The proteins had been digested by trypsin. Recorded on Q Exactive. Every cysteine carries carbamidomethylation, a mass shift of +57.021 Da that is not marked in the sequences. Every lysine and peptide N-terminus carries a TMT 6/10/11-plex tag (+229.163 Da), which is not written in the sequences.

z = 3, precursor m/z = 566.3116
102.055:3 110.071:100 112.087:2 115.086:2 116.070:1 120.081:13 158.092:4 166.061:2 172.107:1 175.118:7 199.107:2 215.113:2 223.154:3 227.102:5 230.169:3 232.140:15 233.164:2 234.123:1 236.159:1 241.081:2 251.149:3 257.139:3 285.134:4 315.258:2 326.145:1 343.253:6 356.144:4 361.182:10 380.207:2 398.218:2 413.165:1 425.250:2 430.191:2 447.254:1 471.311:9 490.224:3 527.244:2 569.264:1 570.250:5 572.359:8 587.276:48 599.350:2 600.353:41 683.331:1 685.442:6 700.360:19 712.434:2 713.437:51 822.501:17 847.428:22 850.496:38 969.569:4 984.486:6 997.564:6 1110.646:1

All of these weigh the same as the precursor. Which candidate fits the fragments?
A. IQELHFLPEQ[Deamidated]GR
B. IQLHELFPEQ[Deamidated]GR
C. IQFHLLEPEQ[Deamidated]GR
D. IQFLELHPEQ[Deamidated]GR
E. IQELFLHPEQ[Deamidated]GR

IQELHFLPEQ[Deamidated]GR, listed as A.

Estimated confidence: 0.99
Matched peaks:
y1 175.118
y2 232.140
y3 361.182
y4 490.224
y5 587.276
y6 700.360
y7 847.428
y8 984.486
b1 343.253
b2 471.311
b3 600.353
b4 713.437
b5 850.496
b6 997.564
b7 1110.646
y1-NH3 158.092
y2-NH3 215.113
y5-H2O 569.264
y5-NH3 570.250
y5-H2O(2+) 285.134
y6-NH3 683.331
a1 315.258
a3 572.359
a4 685.442
a5 822.501
a6 969.569
internal PE-CO 199.107
internal LH-CO 223.154
internal PE 227.102
internal LH 251.149
internal PEQ[Deamidated] 356.144
internal LHF 398.218
internal PEQ[Deamidated]G 413.165
imm. E 102.055
imm. H 110.071
imm. R-NH3 112.087
imm. F 120.081
tag ion 230.169